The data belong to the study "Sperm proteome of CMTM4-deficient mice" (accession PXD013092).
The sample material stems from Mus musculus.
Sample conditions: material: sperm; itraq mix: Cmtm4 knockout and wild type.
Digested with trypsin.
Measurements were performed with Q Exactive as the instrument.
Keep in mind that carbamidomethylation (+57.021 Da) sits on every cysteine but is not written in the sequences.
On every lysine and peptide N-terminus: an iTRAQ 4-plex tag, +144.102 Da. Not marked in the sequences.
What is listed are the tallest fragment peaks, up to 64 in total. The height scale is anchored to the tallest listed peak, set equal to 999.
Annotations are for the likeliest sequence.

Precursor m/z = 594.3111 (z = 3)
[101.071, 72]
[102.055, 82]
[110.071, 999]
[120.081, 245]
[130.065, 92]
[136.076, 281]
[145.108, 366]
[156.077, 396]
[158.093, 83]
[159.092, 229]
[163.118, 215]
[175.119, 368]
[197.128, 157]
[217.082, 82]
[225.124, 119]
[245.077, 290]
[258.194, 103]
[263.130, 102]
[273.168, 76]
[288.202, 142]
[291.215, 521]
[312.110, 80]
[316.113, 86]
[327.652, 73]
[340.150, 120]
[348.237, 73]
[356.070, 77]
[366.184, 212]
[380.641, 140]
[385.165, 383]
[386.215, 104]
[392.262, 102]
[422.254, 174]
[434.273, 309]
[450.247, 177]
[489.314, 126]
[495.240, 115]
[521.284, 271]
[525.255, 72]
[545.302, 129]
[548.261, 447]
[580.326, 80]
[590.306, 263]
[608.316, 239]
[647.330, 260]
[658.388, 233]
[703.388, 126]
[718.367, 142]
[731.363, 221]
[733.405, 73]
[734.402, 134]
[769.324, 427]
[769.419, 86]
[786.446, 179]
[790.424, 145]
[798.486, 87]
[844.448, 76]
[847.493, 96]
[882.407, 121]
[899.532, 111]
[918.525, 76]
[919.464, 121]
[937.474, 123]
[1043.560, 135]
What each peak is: {"y1 +R": 175.119, "y2 +L": 288.202, "y4 +QE": 545.302, "y5 +I": 658.388, "y6 +Q": 786.446, "y7 +L": 899.532, "b1 +Q": 273.168, "b3 +HD": 525.255, "b3++": 263.130, "b4++ +E": 327.652, "b5 +D": 769.324, "b5++": 385.165, "b6 +I": 882.407, "y1-NH3": 158.093, "y6-NH3": 769.419, "immonium Q": 101.071, "immonium E": 102.055, "immonium H": 110.071, "cleaved tag": 145.108}
Rank 1: QHDEDILQIQELR [90%]
Calculated mass: 1779.9237 Da
Explained intensity: 35%
Bonds covered: 10 of 12
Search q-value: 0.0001
Protein's organism: Mus musculus
Neutral mass: 1779.911 Da
Residues the ladder does not order: H2-D3, Q10-E11